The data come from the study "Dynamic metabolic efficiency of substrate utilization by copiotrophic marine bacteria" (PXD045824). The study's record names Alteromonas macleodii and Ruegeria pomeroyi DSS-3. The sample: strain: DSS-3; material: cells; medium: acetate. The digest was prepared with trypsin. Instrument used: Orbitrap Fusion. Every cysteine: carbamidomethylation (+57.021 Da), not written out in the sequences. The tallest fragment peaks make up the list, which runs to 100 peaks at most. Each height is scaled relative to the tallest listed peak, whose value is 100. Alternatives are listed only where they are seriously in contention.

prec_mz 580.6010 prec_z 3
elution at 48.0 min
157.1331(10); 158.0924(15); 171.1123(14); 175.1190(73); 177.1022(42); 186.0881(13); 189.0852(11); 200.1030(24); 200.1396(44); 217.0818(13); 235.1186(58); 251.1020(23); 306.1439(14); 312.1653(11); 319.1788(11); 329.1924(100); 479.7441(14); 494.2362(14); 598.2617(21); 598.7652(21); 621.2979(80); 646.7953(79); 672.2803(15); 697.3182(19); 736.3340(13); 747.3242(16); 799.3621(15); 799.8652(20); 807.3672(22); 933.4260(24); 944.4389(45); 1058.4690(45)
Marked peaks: 158.0924 y1-NH3 | 175.1190 y1 | 200.1030 b3 | 235.1186 internal-PH | 306.1439 internal-GFT | 312.1653 y3-NH3 | 329.1924 y3 | 598.2617 y10^2+ | 598.7652 y10^2+ isotope | 621.2979 y5 | 646.7953 y11^2+ | 697.3182 y12^2+ | 736.3340 y6 | 799.3621 y14^2+ | 799.8652 y14^2+ isotope | 807.3672 y7 | 933.4260 b9 | 944.4389 y8 | 1058.4690 y9
Best hit: AAGFTPHNHADYEPGR
Match confidence: 99%
Formula: C76H106N24O24
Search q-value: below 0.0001
From protein: Glyoxalase family protein (SPO0313, Q5LXA3)
Location: 93-108
Taxon: Ruegeria pomeroyi
Neutral mass: 1738.781 Da
Residues whose order the peaks leave open: Y12-E13, P14-G15